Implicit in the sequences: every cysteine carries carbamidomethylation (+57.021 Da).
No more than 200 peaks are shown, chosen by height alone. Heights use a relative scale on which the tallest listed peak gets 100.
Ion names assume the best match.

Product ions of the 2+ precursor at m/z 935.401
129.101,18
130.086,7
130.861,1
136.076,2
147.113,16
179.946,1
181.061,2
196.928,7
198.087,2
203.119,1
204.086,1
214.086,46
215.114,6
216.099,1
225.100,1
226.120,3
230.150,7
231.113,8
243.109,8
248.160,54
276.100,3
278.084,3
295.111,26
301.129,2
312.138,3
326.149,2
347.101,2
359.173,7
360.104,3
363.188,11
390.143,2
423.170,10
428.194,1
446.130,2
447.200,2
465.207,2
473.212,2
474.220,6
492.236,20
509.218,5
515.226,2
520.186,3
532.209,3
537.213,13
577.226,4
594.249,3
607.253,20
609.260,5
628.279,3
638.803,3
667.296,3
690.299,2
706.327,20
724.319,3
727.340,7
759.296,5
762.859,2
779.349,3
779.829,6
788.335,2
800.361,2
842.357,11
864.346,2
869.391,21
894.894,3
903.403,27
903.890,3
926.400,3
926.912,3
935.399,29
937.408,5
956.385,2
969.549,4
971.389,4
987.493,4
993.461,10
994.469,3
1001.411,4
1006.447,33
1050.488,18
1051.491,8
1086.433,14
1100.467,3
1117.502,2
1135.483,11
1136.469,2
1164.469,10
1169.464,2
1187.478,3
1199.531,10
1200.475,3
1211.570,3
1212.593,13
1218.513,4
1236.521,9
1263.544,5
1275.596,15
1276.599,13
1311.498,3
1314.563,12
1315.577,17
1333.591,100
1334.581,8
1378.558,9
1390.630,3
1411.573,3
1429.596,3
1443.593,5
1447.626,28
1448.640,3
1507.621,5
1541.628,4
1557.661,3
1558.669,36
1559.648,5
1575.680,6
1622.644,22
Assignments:
147.113 y1 +K
248.160 y2 +T
363.188 y3 +D
492.236 y4 +E
607.253 y5 +D
706.327 y6 +V
869.391 y7 +Y
1006.447 y8 +H
1135.483 y9 +E
1236.521 y10 +T
1333.591 y11 +P
667.296 y11^2
1447.626 y12 +N
724.319 y12^2
1575.680 y13 +Q
788.335 y13^2
295.111 b2 +FM(+15.99)
423.170 b3 +Q
537.213 b4 +N
864.346 b7 +PTE
1001.411 b8 +H
1164.469 b9 +Y
1263.544 b10 +V
1378.558 b11 +D
1507.621 b12 +E
1622.644 b13 +D
129.101 y1-H2O
130.086 y1-NH3
230.150 y2-H2O
474.220 y4-H2O
1218.513 y10-H2O
1315.577 y11-H2O
1429.596 y12-H2O
1557.661 y13-H2O
1558.669 y13-NH3
779.349 y13-H2O^2
779.829 y13-NH3^2
231.113 b2-CH4SO
359.173 b3-CH4SO
473.212 b4-CH4SO
520.186 b4-NH3
800.361 b7-CH4SO
937.408 b8-CH4SO
509.218 a4
903.403 parent-CH4SO^2
926.400 parent-H2O^2
935.399 parent^2
215.114 QN-CO internal
243.109 QN internal
276.100 M(+15.99)Q internal
301.129 HY internal
360.104 DED internal
390.143 M(+15.99)QN internal
465.207 PTEH internal
515.226 HYVD internal
727.340 PTEHYV internal
136.076 immonium Y
1448.640 y12 M+1
Peptide candidates:
1. FM(+15.99)QNPTEHYVDEDTK (confident)
PTMs: oxidation on M2
Formula: C80H116N20O30S
Bonds covered: 13 of 14
Protein's organism: Sordaria macrospora
Neutral mass: 1868.787 Da
Order taken from the database: F1-M2

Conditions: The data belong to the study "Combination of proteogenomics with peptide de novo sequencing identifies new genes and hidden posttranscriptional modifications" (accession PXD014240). In terms of species, the sample is from Sordaria macrospora. Sample details: strain: R19027 (wild type); genotype: wild type; genome: PRJNA391581; material: mycelium; time: 7 days; medium: BMM liquid medium; method: trypsin digestion, pH 8. Cleaved with trypsin.